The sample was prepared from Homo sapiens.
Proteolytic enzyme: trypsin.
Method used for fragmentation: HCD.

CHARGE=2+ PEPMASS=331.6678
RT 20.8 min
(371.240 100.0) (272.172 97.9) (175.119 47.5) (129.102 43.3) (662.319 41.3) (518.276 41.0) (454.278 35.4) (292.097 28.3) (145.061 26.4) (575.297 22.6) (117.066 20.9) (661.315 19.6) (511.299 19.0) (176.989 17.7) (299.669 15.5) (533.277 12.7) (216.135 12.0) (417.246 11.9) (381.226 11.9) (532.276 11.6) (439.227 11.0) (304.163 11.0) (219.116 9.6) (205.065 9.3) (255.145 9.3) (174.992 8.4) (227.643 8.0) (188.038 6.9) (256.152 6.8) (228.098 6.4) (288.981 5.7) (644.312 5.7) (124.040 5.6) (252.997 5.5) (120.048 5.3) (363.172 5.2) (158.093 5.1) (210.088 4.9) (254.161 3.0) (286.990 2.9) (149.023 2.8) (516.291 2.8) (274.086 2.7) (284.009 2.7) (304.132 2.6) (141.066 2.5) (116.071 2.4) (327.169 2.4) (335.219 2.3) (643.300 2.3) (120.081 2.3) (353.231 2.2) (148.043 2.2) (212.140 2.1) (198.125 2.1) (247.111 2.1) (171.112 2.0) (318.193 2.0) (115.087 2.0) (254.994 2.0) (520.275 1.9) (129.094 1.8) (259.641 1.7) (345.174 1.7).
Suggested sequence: SGM[Oxidation]VPR
Conf.: confident
Modifications: oxidation on M3 | Precursor mass error: -1.1 ppm | Bonds covered: 5 of 5 | Residues the ladder does not order: none
Fragment ions: 175.119: y_1, 272.172: y_2, 371.240: y_3, 518.276: y_4, 259.641: y_4(2+), 575.297: y_5, 145.061: b_2, 292.097: b_3, 158.093: y_1-NH3, 254.161: y_2-H2O, 255.145: y_2-NH3, 353.231: y_3-H2O, 454.278: y_4-CH4SO, 227.643: y_4-CH4SO(2+), 511.299: y_5-CH4SO, 228.098: b_3-CH4SO, 274.086: b_3-H2O, 327.169: b_4-CH4SO, 117.066: a_2, 299.669: precursor-CH4SO(2+), 205.065: int. GM[Oxidation], 219.116: int. M[Oxidation]V-CO, 247.111: int. M[Oxidation]V, 304.132: int. GM[Oxidation]V